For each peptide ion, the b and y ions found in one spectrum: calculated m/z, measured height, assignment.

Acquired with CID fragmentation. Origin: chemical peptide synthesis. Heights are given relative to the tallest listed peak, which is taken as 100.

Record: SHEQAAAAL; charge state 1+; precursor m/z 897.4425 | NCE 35
274.176	1	y3
345.213	1	y4
354.141	1	b3
416.250	1	y5
482.199	4	b4
544.309	2	y6
553.237	11	b5
624.274	26	b6
673.352	2	y7
695.311	62	b7
766.348	100	b8
810.410	1	y8

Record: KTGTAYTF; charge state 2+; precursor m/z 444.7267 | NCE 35
166.086	55	y1
230.132	3	b5++
230.150	3	b2
267.134	60	y2
287.171	1	b3
362.187	13	b7++
388.219	8	b4
430.197	19	y3
459.256	12	b5
501.234	4	y4
602.282	2	y5
622.320	72	b6
659.304	4	y6
723.367	100	b7
760.351	1	y7

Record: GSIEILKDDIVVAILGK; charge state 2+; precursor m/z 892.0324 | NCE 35
258.145	1	b3
317.218	23	y3
387.187	14	b4
430.302	14	y4
464.297	8	y9++
486.256	1	b9++
500.271	21	b5
501.340	35	y5
592.332	13	b11++
600.408	25	y6
613.356	21	b6
641.866	29	b12++
642.400	29	y12++
677.385	34	b13++
698.942	20	y13++
699.476	37	y7
733.927	5	b14++
741.451	13	b7
763.464	16	y14++
790.469	3	b15++
812.560	23	y8
818.980	3	b16++
820.006	11	y15++
856.477	19	b8
927.587	22	y9
971.504	15	b9
1042.614	100	y10
1084.589	17	b10
1170.709	93	y11
1183.657	27	b11
1282.725	21	b12
1283.793	76	y12
1353.762	27	b13
1396.877	13	y13
1466.846	26	b14
1525.920	4	y14
1579.931	17	b15
1636.952	4	b16
1639.004	3	y15

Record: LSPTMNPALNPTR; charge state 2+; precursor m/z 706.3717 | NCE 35
201.123	1	b2
276.167	1	y2
298.176	1	b3
336.195	1	y6++
373.219	5	y3
399.224	1	b4
441.743	1	y8++
487.262	6	y4
507.263	1	y9++
530.264	2	b5
557.787	1	y10++
600.346	1	y5
606.314	100	y11++
644.307	6	b6
649.830	5	y12++
671.383	1	y6
741.360	1	b7
768.436	15	y7
812.397	1	b8
882.479	10	y8
925.481	4	b9
1013.520	2	y9
1039.524	4	b10
1114.567	1	y10
1136.577	1	b11
1211.620	2	y11
1237.625	1	b12
1298.652	1	y12

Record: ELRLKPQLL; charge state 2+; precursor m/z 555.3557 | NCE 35
243.134	2	b2
245.186	9	y2
356.242	1	y6++
369.237	2	b6++
373.245	1	y3
399.235	8	b3
433.266	8	b7++
434.292	7	y7++
470.297	36	y4
489.808	62	b8++
490.834	100	y8++
512.319	8	b4
598.392	3	y5
640.414	54	b5
711.476	3	y6
737.467	3	b6
865.525	13	b7
867.577	3	y7
978.609	2	b8
980.661	1	y8

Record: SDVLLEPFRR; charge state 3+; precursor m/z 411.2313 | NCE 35
166.114	1	y2++
175.119	8	y1
203.066	19	b2
239.648	1	y3++
288.174	29	y4++
302.135	20	b3
331.220	1	y2
352.696	13	y5++
409.238	1	y6++
415.219	1	b4
465.780	80	y7++
478.288	1	y3
515.314	100	y8++
528.303	3	b5
529.287	1	b9++
575.341	5	y4
657.345	1	b6

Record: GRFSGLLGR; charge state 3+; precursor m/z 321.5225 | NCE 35
173.116	32	y3++
175.119	3	y1
181.103	1	b3++
214.130	1	b2
224.619	1	b4++
229.658	7	y4++
232.140	56	y2
253.130	3	b5++
258.169	6	y5++
309.672	94	b6++
345.224	100	y3
361.198	1	b3
366.214	86	b7++
394.724	1	b8++
448.230	2	b4
453.269	1	y8++
458.309	4	y4
505.252	13	b5
515.330	2	y5
602.362	1	y6
618.336	27	b6

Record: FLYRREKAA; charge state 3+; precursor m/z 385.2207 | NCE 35
161.092	4	y2
261.160	8	b2
287.669	2	y5++
289.187	2	y3
290.666	1	b4++
365.720	3	y6++
368.716	5	b5++
418.230	1	y4
424.223	3	b3
433.238	8	b6++
447.251	100	y7++
497.285	65	b7++
503.793	75	y8++
532.804	35	b8++
574.331	1	y5
580.324	1	b4
736.425	1	b5
865.468	1	b6